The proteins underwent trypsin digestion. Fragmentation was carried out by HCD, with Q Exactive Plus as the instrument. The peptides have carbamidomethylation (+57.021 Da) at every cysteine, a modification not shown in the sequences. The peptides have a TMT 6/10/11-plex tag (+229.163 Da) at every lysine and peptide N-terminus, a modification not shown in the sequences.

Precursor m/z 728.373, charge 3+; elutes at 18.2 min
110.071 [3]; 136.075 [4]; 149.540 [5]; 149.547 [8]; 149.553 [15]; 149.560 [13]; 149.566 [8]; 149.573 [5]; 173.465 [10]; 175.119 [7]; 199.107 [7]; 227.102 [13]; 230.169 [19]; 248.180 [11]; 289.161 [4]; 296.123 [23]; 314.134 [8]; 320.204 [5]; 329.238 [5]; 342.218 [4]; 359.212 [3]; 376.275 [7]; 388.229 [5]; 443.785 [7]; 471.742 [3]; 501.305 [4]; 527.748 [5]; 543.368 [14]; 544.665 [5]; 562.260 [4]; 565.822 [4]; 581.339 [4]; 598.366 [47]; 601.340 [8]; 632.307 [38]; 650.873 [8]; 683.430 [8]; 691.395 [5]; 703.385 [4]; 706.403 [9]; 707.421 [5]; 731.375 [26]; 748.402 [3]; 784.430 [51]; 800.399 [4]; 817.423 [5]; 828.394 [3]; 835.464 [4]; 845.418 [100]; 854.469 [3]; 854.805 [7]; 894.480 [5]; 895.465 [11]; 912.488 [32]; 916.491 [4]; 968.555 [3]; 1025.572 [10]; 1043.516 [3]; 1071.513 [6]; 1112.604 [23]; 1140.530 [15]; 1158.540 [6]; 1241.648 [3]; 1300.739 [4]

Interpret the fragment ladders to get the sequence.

Taking the precursor at m/z 728.373 with its charge of 3+, we get a neutral mass of 2182.097 Da.

y series (read from the C-terminus; start 19.018, water plus a proton):
y1 175.119: +156.101 = R
y2 289.161: +114.042 = N
y3 388.229: +99.068 = V
y5 598.366: +210.137 = a gap that fits L/I + P (order open)
y 784.430: +186.064 = a gap that fits W, or A + D, or E + G (order open)
y 912.488: +128.058 = Q
y 1025.572: +113.084 = L/I
y 1112.604: +87.032 = S
y 1241.648: +129.044 = E
Going from the last y ion to the whole peptide (MH+): 941.46 = residues not identified by this step

The b series is read from the N-terminus and starts from a proton (1.007):
b1 359.212: +358.205 = E with the terminal +229.16
b 632.307: +273.095 = a gap that fits C(+57.02) + L/I, or S + W (order open)
b 731.375: +99.068 = V
b 845.418: +114.043 = N
b 1071.513: +226.095 = a gap that fits E + P (order open)
b 1158.540: +87.027 = S

Joining the ladders at b 845.418 and y 1241.648: 97.05 = P

Partial sequence: E<273.095>VNPESLQ<186.064><210.137>VNR. Any L could be I.

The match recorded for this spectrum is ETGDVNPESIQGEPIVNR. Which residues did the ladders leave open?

The gap of 273.095 is TGD, calculated 273.096.
The gap of 186.064 is GE, calculated 186.064.
The gap of 210.137 is PI, calculated 210.137.
Peptide mass: 2182.107 Da (calculated).

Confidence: 99%
Fragment ions:
175.119 → y1+
199.107 → int. PE-CO
227.102 → int. PE
230.169 → whole tag
289.161 → y2+
296.123 → int. PES-H2O
314.134 → int. PES
359.212 → b1+
388.229 → y3+
581.339 → y5-NH3+
598.366 → y5+
632.307 → b4+
703.385 → a5+
731.375 → b5+
784.430 → y7+
817.423 → a6+
828.394 → b6-NH3+
845.418 → b6+
894.480 → y8-H2O+
895.465 → y8-NH3+
912.488 → y8+
1025.572 → y9+
1043.516 → a8+
1071.513 → b8+
1112.604 → y10+
1140.530 → b9-H2O+
1158.540 → b9+
1241.648 → y11+